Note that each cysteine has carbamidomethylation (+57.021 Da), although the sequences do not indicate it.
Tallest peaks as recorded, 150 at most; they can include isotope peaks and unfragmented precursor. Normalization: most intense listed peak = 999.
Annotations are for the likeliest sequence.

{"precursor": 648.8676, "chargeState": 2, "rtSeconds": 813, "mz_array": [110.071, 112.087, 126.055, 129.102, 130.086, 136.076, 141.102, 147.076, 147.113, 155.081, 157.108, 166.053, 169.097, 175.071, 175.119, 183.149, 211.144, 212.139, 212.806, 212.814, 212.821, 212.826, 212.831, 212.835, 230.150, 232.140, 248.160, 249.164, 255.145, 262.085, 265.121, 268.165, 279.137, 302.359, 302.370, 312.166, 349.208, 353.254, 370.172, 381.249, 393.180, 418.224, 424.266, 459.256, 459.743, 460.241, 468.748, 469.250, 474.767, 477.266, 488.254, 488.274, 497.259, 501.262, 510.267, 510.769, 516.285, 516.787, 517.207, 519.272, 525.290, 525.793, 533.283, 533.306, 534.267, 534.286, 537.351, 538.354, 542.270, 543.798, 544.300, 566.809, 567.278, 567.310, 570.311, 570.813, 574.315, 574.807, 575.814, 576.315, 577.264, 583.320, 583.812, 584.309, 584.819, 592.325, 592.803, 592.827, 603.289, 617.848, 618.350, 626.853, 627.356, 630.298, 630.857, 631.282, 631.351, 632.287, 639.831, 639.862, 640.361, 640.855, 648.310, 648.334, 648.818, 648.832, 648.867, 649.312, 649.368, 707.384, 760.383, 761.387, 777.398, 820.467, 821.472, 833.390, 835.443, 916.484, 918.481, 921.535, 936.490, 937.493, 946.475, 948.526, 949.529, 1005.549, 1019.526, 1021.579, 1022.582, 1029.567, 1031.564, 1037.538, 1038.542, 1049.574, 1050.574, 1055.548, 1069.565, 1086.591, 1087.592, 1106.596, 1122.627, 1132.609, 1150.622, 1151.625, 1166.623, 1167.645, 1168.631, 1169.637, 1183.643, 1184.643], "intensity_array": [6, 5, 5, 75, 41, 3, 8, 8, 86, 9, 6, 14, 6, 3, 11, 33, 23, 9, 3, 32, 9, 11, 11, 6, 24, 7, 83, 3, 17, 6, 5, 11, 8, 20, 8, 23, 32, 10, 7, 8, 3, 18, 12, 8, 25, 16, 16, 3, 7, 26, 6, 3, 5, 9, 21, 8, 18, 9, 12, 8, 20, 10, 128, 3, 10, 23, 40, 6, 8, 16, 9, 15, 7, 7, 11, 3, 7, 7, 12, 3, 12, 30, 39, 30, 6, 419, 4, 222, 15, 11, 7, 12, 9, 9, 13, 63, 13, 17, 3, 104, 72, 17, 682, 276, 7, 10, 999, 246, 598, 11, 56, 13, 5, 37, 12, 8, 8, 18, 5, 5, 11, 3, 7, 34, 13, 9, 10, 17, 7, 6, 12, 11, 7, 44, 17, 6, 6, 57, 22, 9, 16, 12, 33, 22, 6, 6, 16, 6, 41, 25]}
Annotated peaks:
147.113 → y1
248.160 → y2
349.208 → y3
477.266 → y4
760.383 → y7
916.484 → y8
1029.567 → y9
1086.591 → y10
543.798 → y10(2+)
1183.643 → y11
592.325 → y11(2+)
211.144 → b2
268.165 → b3
381.249 → b4
537.351 → b5
820.467 → b8
948.526 → b9
474.767 → b9(2+)
1049.574 → b10
525.290 → b10(2+)
1150.622 → b11
575.814 → b11(2+)
129.102 → y1-H2O
130.086 → y1-NH3
230.150 → y2-H2O
459.256 → y4-H2O
1069.565 → y10-NH3
1166.623 → y11-NH3
583.320 → y11-H2O(2+)
583.812 → y11-NH3(2+)
1031.564 → b10-H2O
516.285 → b10-H2O(2+)
1132.609 → b11-H2O
566.809 → b11-H2O(2+)
183.149 → a2
353.254 → a4
1021.579 → a10
1122.627 → a11
639.862 → precursor-H2O(2+)
648.867 → precursor(2+)
155.081 → internal PG
424.266 → internal PGIR
112.087 → R-NH3 immonium
249.164 → y2+i
516.787 → b10-H2O(2+)+i
525.793 → b10(2+)+i
538.354 → b5+i
544.300 → y10(2+)+i
567.310 → b11-H2O(2+)+i
576.315 → b11(2+)+i
584.309 → y11-NH3(2+)+i
592.827 → y11(2+)+i
640.361 → precursor-H2O(2+)+i
649.368 → precursor(2+)+i
761.387 → y7+i
821.472 → b8+i
949.529 → b9+i
1022.582 → a10+i
1050.574 → b10+i
1087.592 → y10+i
1151.625 → b11+i
1184.643 → y11+i
Rank 1: IPGIRPGEQTTK
ID confidence: almost certain
Molecular formula: C56H97N17O18
Monoisotopic mass: 1295.7197 Da
Error: +0.7 ppm
Share of listed intensity explained: 63%
Backbone bonds with an ion: 9 of 11
Protein: Protein translocase subunit SecY (secY, A0A2S6FBB3)
Residues: 350-361
Species: Legionella pneumophila
Order not shown by the fragments: P6-E8

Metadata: The sample is from Legionella pneumophila. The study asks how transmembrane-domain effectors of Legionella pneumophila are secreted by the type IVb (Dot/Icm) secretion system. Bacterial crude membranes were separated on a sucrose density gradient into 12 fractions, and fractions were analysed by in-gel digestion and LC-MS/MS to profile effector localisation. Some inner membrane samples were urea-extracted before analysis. The protease used was trypsin. The measurements used Q Exactive as the mass spectrometer and HCD for fragmentation.